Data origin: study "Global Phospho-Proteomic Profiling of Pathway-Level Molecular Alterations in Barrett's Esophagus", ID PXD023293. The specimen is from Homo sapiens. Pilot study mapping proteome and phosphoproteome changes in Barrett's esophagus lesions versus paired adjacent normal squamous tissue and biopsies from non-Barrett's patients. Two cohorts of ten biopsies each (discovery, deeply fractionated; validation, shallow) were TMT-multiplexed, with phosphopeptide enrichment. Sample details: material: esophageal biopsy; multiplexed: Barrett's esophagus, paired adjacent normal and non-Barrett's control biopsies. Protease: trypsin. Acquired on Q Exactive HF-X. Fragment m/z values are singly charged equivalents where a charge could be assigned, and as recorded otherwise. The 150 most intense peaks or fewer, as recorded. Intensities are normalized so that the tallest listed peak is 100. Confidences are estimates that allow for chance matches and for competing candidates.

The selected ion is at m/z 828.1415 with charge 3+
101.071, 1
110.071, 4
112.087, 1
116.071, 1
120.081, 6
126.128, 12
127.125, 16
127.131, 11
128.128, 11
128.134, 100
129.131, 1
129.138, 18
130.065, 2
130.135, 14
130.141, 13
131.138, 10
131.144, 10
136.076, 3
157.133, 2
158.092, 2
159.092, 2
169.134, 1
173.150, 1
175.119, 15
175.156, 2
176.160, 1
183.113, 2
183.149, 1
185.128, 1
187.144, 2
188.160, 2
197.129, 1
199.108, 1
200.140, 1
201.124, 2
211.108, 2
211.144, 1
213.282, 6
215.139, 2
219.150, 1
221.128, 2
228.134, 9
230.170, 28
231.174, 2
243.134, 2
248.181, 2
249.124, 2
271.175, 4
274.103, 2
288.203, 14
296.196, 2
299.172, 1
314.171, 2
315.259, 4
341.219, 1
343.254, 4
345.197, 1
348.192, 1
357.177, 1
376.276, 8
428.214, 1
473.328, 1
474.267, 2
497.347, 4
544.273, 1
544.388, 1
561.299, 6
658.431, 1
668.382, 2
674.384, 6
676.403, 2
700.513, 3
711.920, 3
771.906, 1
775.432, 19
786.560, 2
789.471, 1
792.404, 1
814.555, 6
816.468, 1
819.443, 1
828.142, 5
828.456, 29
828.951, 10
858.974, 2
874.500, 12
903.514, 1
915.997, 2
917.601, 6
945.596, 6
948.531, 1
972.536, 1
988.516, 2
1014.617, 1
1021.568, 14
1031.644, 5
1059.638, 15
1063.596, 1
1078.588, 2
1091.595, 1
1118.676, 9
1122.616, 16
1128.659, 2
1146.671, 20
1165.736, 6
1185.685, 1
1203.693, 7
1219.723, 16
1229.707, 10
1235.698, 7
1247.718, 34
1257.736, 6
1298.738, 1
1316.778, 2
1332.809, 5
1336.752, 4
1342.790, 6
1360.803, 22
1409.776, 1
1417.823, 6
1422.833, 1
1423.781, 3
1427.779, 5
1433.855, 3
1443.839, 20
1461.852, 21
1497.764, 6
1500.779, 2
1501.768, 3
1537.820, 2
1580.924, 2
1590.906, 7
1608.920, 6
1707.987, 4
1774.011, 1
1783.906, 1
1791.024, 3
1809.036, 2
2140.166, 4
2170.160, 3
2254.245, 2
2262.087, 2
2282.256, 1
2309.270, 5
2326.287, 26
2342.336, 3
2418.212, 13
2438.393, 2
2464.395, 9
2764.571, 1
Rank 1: (tmt)-IK(tmt)NMNSTLTFVTLSGELR
Certainty: near certain, 99%
PTMs: a TMT 6/10/11-plex tag on the N-terminus and a TMT 6/10/11-plex tag on K2 | Chemical formula: C104[13C]8H190N26[15N]2O32S | Intensity explained: 72% | Measured neutral mass: 2481.403 Da | Residues the ladder does not order: G15-E16
Peak identities:
128.13 reporter ion
1247.72 b7
230.17 tag ion
1360.80 b8
1461.85 b9
1443.84 b9-18
1146.67 b6
775.43 y7
129.14 reporter ion
127.13 reporter ion
1122.62 y10
1219.72 a7
1059.64 b5
175.12 y1
130.14 reporter ion
1021.57 y9
288.20 y2
130.14 reporter ion
126.13 reporter ion
874.50 y8
127.13 reporter ion
128.13 reporter ion
131.14 reporter ion
1229.71 b7-18
131.14 reporter ion
1118.68 a6
1590.91 b10-18
1235.70 y11
814.56 b3
917.60 a4
120.08 F immonium
1608.92 b10
945.60 b4
561.30 y5
1342.79 b8-18
674.38 y6
1332.81 a8
828.14 prec^3+
1031.64 a5
1707.99 b11
271.18 y2-17
343.25 b1
2140.17 y17
1336.75 y12
315.26 a1
1791.02 b12-18
1423.78 y13
700.51 b2
1433.86 a9
1537.82 y14
786.56 a3
221.13 internal TF-28
474.27 y4
249.12 internal TF
1128.66 b6-18
1809.04 b12
158.09 y1-17
215.14 internal TL
1580.92 a10
231.17 tag ion iso1
201.12 internal VT
243.13 internal EL
187.14 internal TL-28
274.10 internal SGE
183.11 internal VT-18
112.09 R-17 immonium
129.13 reporter ion
544.27 y5-17
197.13 internal TL-18
348.19 internal TFV